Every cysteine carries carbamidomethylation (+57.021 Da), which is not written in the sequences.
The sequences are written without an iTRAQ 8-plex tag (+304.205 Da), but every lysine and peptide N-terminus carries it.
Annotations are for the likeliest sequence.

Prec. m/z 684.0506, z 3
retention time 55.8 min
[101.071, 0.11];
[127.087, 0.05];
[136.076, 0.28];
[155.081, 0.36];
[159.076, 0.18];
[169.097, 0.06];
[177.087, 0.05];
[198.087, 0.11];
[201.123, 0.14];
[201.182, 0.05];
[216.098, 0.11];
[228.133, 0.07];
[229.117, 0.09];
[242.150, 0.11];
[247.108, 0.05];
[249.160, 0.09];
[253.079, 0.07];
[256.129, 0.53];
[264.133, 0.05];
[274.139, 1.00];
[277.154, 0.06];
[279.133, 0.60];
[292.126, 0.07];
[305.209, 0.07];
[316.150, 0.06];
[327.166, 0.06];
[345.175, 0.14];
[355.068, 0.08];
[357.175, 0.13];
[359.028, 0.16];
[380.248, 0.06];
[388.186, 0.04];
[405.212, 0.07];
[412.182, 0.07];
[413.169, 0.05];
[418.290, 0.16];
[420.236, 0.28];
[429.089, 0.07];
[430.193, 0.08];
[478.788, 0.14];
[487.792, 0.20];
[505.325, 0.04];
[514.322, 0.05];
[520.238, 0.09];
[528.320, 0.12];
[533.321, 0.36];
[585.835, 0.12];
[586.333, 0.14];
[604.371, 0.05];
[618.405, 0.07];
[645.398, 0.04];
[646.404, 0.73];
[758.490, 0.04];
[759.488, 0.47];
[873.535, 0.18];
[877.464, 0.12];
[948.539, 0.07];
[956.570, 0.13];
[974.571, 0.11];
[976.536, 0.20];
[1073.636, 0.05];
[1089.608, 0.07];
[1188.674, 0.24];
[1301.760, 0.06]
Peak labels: y2 = 177.087; y3 = 274.139; y4 = 345.175; b1 = 420.236; b2 = 533.321; b3 = 646.404; b4 = 759.488; b5 = 873.535; b6 = 974.571; b7 = 1073.636; b8 = 1188.674; b9 = 1301.760; y2-H2O = 159.076; y3-H2O = 256.129; y4-H2O = 327.166; b6-H2O = 956.570; a2 = 505.325; a3 = 618.405; internal-PG-CO = 127.087; internal-PG = 155.081; internal-AP = 169.097; internal-NT-H2O = 198.087; internal-TV = 201.123; internal-NT = 216.098; internal-IN = 228.133; internal-DL = 229.117; internal-LQ = 242.150; internal-YI-CO = 249.160; internal-QY-CO = 264.133; internal-YI = 277.154; internal-QY = 292.126; internal-TVD = 316.150; internal-DLQ = 357.175; internal-LQY = 405.212; internal-NTVD = 430.193; internal-DLQY = 520.238; immonium Q = 101.071; immonium Y = 136.076; whole tag = 305.209
Peptide call: DLLINTVDLQYIAPGT [99%]
Mods: only the fixed ones
Explained intensity: 71%
Cleavages seen: 12 of 15
Measured neutral mass: 2049.130 Da
Cleavage: one end was not made by the enzyme

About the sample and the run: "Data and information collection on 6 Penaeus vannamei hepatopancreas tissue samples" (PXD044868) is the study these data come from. The sample under study is from Penaeus vannamei. Experimental condition: material: hepatopancreas; treatment: white spot syndrome virus infection; time: 12 h post infection. Proteolysis: trypsin. The mass spectrometer was Q Exactive HF.